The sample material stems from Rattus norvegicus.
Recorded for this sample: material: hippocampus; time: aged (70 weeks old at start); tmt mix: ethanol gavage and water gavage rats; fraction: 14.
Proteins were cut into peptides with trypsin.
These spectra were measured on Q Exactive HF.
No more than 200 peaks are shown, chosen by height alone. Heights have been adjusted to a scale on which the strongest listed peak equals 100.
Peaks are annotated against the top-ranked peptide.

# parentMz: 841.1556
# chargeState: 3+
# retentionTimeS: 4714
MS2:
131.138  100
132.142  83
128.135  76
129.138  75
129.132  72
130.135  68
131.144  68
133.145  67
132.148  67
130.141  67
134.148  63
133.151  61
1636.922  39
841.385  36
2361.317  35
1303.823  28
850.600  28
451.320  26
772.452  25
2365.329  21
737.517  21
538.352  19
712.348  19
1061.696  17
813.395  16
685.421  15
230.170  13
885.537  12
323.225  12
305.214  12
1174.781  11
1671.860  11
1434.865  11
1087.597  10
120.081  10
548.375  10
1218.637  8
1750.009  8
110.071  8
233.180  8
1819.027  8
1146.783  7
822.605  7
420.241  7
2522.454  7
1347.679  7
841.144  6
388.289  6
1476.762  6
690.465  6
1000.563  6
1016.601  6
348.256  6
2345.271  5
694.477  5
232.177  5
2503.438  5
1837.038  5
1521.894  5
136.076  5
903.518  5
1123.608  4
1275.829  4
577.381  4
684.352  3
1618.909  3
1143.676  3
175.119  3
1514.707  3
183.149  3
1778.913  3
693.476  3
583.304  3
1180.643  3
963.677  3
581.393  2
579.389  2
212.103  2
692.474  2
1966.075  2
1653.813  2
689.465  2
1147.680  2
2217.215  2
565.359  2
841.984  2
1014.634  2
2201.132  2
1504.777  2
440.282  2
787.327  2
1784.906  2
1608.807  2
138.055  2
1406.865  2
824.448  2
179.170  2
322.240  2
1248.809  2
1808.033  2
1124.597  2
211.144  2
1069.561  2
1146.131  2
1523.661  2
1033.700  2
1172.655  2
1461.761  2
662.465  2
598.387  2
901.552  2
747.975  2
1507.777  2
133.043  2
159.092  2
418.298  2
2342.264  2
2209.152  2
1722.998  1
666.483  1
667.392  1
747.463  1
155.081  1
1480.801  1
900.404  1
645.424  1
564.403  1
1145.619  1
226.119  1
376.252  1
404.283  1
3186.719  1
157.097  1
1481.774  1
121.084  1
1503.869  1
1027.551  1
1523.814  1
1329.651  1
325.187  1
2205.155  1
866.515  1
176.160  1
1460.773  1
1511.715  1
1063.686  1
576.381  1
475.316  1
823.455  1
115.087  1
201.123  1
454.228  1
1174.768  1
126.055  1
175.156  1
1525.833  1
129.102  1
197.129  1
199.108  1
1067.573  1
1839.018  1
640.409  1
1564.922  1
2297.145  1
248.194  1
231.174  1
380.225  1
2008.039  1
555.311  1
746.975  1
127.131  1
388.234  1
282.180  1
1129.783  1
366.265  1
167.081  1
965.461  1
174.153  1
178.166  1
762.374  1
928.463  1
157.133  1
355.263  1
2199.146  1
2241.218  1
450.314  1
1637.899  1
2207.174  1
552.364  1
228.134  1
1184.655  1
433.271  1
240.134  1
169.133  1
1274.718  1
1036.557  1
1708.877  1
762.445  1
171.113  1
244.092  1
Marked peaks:
- 451.320: y1 +K(+304.21)
- 538.352: y2 +S
- 685.421: y3 +F
- 772.452: y4 +S
- 885.537: y5 +L
- 1000.563: y6 +D
- 1087.597: y7 +S
- 1218.637: y8 +M
- 1347.679: y9 +E
- 1460.773: y10 +I
- 1671.860: y12 +PN
- 737.517: b1 +(+304.21)-K(+304.21)
- 850.600: b2 +I
- 1061.696: b4 +PN
- 1174.781: b5 +I
- 1303.823: b6 +E
- 1434.865: b7 +M
- 1521.894: b8 +S
- 1636.922: b9 +D
- 1750.009: b10 +L
- 1837.038: b11 +S
- 1618.909: b9-H2O
- 1819.027: b11-H2O
- 1027.551: b13-NH3²⁺
- 822.605: a2
- 1033.700: a4
- 1146.783: a5
- 1275.829: a6
- 1406.865: a7
- 183.149: internal-IP-CO
- 201.123: internal-LS
- 211.144: internal-IP
- 212.103: internal-PN
- 228.134: internal-NI
- 325.187: internal-IPN
- 454.228: internal-PNIE
- 120.081: imm. F
- 305.214: whole tag
- 127.131: reporter
- 128.135: reporter
- 129.132: reporter
- 129.138: reporter
- 130.135: reporter
- 130.141: reporter
- 131.138: reporter
- 131.144: reporter
- 132.142: reporter
- 132.148: reporter
- 133.145: reporter
- 133.151: reporter
- 134.148: reporter
- 121.084: imm. F+i
ID: (+304.21)-K(+304.21)IPNIEMSDLSFSK(+304.21)
Probability: 99%
PTMs: a TMTpro tag on the N-terminus, a TMTpro tag on K1 and a TMTpro tag on K14
Monoisotopic mass: 2520.4443 Da
Intensity explained: 74%
Cleavages seen: 12 of 13
Protein: Beta-2-microglobulin (B2m, P07151)
Taxon: Rattus norvegicus
Order taken from the database: P3-N4